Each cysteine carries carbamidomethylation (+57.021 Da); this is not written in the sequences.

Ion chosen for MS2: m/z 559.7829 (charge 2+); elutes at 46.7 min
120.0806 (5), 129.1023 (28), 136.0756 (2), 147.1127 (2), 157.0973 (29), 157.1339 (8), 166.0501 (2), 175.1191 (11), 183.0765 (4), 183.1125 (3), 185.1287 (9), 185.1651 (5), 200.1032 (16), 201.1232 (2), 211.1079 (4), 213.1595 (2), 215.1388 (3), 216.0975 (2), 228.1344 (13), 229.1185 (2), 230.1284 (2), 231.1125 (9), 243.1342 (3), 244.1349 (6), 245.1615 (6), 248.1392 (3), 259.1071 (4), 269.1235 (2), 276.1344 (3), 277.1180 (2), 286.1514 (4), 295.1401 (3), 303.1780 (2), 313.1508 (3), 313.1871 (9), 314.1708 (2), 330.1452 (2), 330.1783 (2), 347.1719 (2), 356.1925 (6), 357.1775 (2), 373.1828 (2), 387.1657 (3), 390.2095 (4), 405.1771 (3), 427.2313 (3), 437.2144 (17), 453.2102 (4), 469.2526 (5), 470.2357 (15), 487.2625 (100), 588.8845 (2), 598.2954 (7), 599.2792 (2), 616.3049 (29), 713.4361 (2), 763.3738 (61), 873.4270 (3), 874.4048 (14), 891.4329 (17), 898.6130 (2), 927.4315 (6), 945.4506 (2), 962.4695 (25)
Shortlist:
* [Carbamyl]-LAQFEPSQR (high, 99%)
Molecular formula: C48H75N15O16; Precursor mass error: -0.3 ppm; Intensity explained: 81%; Protein match: ATP-dependent RNA helicase A (DHX9, Q08211); Neutral mass: 1117.551 Da; Order taken from the database: none
Ion assignments:
imm(F)	120.0806
a_1	129.1023
b_1	157.0973
y_1	175.1191
internal AQ	200.1032
internal SQ	216.0975
b_2	228.1344
y_4^2	244.1349
internal QF-28	248.1392
internal FE-18	259.1071
internal QF	276.1344
internal FE	277.1180
y_2-17	286.1514
internal PSQ-18	295.1401
y_2	303.1780
internal PSQ	313.1508
internal AQF	347.1719
b_3	356.1925
y_3-17	373.1828
internal QFE-18	387.1657
y_3	390.2095
internal QFE	405.1771
y_7-18^2	437.2144
y_4-18	469.2526
y_4-17	470.2357
y_4	487.2625
y_5-18	598.2954
y_5-17	599.2792
y_5	616.3049
y_6	763.3738
y_7-18	873.4270
y_7-17	874.4048
y_7	891.4329
y_8-17	945.4506
y_8	962.4695

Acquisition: Sampled organism(s): Homo sapiens. Sample details: clinical group: histologically normal; time: adult; material: monocytes; extract: basic reversed-phase peptide fractionation; method: basic reversed-phase fractionation, LTQ Orbitrap Elite; fraction: 03. Protein cleavage by trypsin. Method used for fragmentation: HCD.